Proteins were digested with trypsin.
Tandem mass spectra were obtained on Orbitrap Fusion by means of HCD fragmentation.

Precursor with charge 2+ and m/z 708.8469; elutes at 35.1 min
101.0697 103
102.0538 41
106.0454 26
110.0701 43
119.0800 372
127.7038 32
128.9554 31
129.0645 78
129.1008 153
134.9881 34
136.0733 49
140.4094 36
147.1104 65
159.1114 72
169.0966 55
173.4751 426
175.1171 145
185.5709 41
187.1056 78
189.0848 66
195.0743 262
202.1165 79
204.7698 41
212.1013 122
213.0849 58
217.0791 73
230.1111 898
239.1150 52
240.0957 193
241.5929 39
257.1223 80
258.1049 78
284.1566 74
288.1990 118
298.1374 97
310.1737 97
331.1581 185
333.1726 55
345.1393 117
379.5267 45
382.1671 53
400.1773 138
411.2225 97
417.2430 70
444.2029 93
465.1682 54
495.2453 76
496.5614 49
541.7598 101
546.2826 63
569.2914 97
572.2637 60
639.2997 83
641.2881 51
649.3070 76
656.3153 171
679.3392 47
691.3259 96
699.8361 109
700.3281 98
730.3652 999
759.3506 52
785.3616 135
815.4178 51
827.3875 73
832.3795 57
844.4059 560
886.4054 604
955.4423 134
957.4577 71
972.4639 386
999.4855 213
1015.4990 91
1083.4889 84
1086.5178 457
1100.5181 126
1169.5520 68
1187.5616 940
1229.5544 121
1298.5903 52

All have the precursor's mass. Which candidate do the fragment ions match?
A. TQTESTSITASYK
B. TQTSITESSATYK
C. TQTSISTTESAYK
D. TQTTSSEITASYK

Choice B (TQTSITESSATYK). Compare the matched b and y ions: 7 for A, 12 for B, 8 for C and 7 for D.

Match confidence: near certain, 99%
Assignments: Q immonium 101.0697; E immonium 102.0538; y1-18 129.1008; Y immonium 136.0733; y1 147.1104; int TS 189.0848; a2 202.1165; b2-18 212.1013; b2-17 213.0849; int ES 217.0791; b2 230.1111; y2 310.1737; b3 331.1581; b4-18 400.1773; y3 411.2225; y5 569.2914; y6-17 639.2997; y12-18(2+) 649.3070; y6 656.3153; precursor-18(2+) 699.8361; precursor-17(2+) 700.3281; y7 785.3616; y8 886.4054; y9 999.4855; y10 1086.5178; y11-18 1169.5520; y11 1187.5616; y12-17 1298.5903